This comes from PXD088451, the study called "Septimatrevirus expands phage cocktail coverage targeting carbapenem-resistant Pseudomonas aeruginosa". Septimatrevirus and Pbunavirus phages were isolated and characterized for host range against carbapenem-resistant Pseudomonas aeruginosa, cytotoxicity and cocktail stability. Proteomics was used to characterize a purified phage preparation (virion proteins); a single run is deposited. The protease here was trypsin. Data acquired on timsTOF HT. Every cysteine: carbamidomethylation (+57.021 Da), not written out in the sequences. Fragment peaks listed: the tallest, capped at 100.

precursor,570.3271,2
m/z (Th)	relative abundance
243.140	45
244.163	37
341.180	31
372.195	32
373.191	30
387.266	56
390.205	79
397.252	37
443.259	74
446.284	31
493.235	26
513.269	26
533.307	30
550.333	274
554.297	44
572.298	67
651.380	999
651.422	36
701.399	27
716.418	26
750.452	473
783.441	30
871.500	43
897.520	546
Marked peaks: y3 +VLR (387.266) | y4 +Y (550.333) | y5 +T (651.380) | y6 +V (750.452) | y7 +F (897.520) | b3 +EIF (390.205) | y4-NH3 (533.307) | b3-H2O (372.195) | b5-H2O (572.298)
Peptide call: EIFVTYVLR, 0.99
Mods: none
Calculated mass: 1138.6386 Da
Bond coverage: 5 of 8
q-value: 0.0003